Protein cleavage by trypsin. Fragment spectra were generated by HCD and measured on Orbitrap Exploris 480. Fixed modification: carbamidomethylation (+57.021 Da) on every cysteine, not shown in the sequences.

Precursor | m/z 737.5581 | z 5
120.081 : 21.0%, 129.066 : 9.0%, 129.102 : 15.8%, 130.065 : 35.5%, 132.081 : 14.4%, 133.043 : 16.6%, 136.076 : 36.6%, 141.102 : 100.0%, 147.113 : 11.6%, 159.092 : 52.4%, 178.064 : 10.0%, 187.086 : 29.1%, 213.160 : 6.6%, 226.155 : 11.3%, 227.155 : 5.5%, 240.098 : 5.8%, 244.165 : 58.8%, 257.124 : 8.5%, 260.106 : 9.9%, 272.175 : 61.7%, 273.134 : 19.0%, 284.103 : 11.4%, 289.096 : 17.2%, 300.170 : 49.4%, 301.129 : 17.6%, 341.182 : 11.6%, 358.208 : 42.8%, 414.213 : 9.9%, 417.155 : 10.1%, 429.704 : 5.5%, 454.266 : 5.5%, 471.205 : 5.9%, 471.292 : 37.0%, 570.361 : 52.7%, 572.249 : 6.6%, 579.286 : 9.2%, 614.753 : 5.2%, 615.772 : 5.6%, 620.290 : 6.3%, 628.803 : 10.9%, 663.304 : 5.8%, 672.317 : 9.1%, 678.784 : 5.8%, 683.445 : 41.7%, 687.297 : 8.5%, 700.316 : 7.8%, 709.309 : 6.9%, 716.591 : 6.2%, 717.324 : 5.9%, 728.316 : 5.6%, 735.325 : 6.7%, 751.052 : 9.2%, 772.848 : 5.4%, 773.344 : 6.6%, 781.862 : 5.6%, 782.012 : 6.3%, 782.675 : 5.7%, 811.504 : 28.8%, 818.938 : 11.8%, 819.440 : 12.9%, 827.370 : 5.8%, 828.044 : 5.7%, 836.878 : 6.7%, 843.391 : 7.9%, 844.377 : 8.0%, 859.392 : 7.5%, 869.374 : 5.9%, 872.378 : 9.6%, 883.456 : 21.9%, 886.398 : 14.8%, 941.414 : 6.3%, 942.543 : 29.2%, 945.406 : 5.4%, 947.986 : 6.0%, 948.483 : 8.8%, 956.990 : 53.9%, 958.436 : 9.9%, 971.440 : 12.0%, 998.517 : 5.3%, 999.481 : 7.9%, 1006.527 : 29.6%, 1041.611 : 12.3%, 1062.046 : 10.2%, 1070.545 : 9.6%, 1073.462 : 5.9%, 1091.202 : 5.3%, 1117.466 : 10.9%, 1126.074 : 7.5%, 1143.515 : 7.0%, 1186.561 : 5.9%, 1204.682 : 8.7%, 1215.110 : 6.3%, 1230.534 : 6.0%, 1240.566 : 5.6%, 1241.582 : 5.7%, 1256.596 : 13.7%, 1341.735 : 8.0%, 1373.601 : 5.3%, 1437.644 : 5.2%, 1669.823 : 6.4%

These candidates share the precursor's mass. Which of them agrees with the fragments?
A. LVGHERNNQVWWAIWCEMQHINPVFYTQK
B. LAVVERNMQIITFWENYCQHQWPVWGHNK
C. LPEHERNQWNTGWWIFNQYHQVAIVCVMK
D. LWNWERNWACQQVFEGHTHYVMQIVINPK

Selected: D, LWNWERNWACQQVFEGHTHYVMQIVINPK. b and y ions that find a matching peak: 2 for A, 1 for B, 1 for C and 26 for D.

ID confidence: confident, 99%
Fragment ions: 147.113 y1, 244.165 y2, 358.208 y3, 471.292 y4, 570.361 y5, 683.445 y6, 811.504 y7, 942.543 y8, 1041.611 y9, 1204.682 y10, 1341.735 y11, 818.938 y14(2+), 883.456 y15(2+), 956.990 y16(2+), 1006.527 y17(2+), 1070.545 y18(2+), 300.170 b2, 414.213 b3, 999.481 b7, 1256.596 b9, 628.803 b9(2+), 772.848 b11(2+), 836.878 b12(2+), 1240.566 b19(2+), 827.370 b19(3+), 958.436 b22(3+), 129.102 y1-H2O, 226.155 y2-H2O, 341.182 y3-NH3, 454.266 y4-NH3, 947.986 y16-H2O(2+), 948.483 y16-NH3(2+), 1062.046 y18-NH3(2+), 1126.074 y19-NH3(2+), 620.290 b9-NH3(2+), 272.175 a2, 213.160 int. IV, 257.124 int. QQ, 260.106 int. MQ, 273.134 int. WN-CO, 289.096 int. CQ, 301.129 int. WN, 417.155 int. CQQ, 120.081 immonium F, 133.043 immonium C(cam), 136.076 immonium Y, 159.092 immonium W, 773.344 b11(2+) 13C, 819.440 y14(2+) 13C